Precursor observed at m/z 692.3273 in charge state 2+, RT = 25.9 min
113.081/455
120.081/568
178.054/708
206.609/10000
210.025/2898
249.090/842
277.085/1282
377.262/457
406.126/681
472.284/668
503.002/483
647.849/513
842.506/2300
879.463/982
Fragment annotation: 120.081 -> immonium F, 249.090 -> a(2), 277.085 -> b(2), 406.126 -> b(3), 472.284 -> y(4)-H2O, 879.463 -> y(7)
Sequences that fit:
1. M(ox)EEVFQNETIK (90%)
Modified residues: oxidation on M1; Calculated mass: 1382.6388 Da; Precursor error: +0.9 ppm; Explained intensity: 22%; Cleavages seen: 3 of 10; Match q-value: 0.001; Organism: Pyrococcus furiosus; Observed mass: 1382.640 Da

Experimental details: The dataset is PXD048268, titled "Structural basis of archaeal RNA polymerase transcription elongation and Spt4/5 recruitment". Source species: Pyrococcus furiosus. Structure-function study of archaeal RNA polymerase and Spt4/5 in Pyrococcus furiosus. Affinity purification-mass spectrometry compared His-tagged RNA polymerase (rpoD-tagged strain) pulldowns with a His-tag-only control strain to identify interacting proteins, four replicates each. Recorded for this sample: strain: HisOnly; material: His-tag affinity eluate from cell lysate; genotype: plasmid expressing 6xHis-tag only; treatment: pulldown bait: His-tag only (control); time: 12 hours growth; medium: half-strength SME with yeast extract, peptone, pyruvate; setting: 95 °C, anaerobic. The proteins had been digested by trypsin. The mass spectrometer used for acquisition was Q Exactive HF.